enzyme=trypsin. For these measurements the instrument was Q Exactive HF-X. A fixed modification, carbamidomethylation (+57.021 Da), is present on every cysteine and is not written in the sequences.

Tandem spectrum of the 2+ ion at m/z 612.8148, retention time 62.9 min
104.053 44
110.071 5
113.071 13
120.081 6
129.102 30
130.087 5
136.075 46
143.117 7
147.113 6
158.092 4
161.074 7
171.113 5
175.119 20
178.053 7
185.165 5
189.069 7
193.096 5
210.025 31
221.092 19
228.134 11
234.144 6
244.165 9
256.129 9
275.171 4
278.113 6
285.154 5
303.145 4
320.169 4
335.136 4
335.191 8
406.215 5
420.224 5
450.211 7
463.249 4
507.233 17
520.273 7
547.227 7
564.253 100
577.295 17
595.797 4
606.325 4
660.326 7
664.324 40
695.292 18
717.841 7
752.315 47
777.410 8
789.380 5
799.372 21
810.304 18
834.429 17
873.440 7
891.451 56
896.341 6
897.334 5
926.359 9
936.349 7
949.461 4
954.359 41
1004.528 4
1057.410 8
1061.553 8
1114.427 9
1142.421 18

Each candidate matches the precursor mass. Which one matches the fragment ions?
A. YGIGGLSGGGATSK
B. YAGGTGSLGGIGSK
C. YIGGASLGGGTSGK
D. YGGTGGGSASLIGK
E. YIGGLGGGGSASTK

Candidate A, YGIGGLSGGGATSK. The b and y ions that match come to 13 for A, 3 for B, 4 for C, 5 for D and 6 for E.

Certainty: 0.99
Fragment matches: y11 at 891.451, imm. Y at 136.075, y8 at 664.324, y1-18 at 129.102, b2 at 221.092, y10 at 834.429, y7 at 577.295, int(GIG) at 228.134, y9 at 777.410, y13 at 1061.553, y3 at 335.191, y6 at 520.273, y11-18 at 873.440, y1 at 147.113, y2 at 234.144, int(GIGG) at 285.154, a2 at 193.096, y1-17 at 130.087, y12 at 1004.528, y5 at 463.249